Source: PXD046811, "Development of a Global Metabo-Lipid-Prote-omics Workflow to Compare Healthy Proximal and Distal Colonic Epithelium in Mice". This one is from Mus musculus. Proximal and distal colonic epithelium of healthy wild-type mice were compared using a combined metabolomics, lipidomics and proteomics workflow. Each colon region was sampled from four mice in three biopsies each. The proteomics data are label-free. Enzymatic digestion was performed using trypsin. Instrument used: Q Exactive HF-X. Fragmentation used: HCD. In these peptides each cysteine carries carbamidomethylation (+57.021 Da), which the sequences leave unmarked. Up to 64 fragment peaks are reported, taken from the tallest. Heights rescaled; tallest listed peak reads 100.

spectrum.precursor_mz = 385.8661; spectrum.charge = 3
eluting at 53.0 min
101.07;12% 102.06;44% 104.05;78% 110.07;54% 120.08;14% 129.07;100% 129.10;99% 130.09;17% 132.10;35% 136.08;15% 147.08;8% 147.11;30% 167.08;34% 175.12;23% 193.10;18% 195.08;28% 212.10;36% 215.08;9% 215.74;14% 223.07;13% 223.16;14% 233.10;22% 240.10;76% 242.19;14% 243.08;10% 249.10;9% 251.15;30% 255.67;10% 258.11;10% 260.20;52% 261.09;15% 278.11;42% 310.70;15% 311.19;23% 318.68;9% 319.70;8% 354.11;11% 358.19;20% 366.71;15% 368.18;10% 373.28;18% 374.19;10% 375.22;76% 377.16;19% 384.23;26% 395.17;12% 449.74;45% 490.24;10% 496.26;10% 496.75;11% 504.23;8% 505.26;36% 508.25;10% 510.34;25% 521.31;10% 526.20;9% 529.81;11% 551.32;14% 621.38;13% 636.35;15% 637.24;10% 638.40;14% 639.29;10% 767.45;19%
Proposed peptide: EQMEQHLKL (0.99)
Mods: none | Elemental formula: C49H82N14O16S | Cleavages seen: 7 of 8 | Protein match: Medium-chain acyl-CoA ligase ACSF2, mitochondrial (Acsf2, Q8VCW8)
Fragment assignments: 101.07 immonium Q | 102.06 a1 | 104.05 immonium M | 110.07 immonium H | 132.10 y1 | 223.16 int. HL-CO | 233.10 int. ME-CO | 240.10 b2-H2O | 242.19 y2-H2O | 243.08 int. ME-H2O | 251.15 int. HL | 255.67 y4 2+ | 258.11 b2 | 260.20 y2 | 261.09 int. ME | 311.19 y5-NH3 2+ | 319.70 y5 2+ | 373.28 y3 | 375.22 y6-H2O 2+ | 377.16 int. EQH-H2O | 384.23 y6 2+ | 395.17 int. EQH | 449.74 y7 2+ | 504.23 b8-NH3 2+ | 505.26 y8-NH3 2+ | 510.34 y4 | 526.20 int. MEQH | 621.38 y5-NH3 | 638.40 y5 | 767.45 y6